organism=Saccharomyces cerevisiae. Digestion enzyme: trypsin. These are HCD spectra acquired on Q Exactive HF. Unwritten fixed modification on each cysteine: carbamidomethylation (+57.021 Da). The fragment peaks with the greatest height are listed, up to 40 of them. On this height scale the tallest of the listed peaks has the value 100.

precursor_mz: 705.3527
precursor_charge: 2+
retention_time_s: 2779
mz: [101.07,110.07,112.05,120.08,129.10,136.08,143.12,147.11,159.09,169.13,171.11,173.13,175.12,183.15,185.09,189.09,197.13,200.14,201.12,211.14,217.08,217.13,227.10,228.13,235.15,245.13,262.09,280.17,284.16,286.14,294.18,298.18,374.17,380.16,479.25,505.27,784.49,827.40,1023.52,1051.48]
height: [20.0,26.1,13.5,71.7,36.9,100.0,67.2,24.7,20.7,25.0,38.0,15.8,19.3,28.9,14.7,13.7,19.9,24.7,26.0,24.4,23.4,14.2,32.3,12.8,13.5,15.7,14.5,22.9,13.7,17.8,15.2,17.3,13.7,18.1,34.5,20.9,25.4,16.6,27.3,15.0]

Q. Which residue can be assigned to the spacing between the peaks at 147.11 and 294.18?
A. Gap of 147.07 observed, consistent with residue mass 147.07 for phenylalanine (F).

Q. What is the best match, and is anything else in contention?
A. AVDTPVSMVTDFK (firm, 99%)

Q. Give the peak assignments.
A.
y1 +K 147.11
y2 +F 294.18
y7 827.40
y9 +PV 1023.52
b2 +AV 171.11
b3 +D 286.14
y1-H2O 129.10
a2 143.12
internal TPV-H2O 280.17
internal PVS 284.16
internal TPV 298.18
imm(F) 120.08

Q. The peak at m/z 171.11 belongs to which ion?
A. The ion observed at m/z 171.11 is b2. It represents the first 2 residues (AV), charge 1+.

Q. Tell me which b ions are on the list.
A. b2 and b3.

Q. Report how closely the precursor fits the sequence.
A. Calculation gives m/z 705.3527, hence an error of 0.0 ppm.

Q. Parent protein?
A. Adenylyl cyclase-associated protein (SRV2, P17555), residues 181 to 193.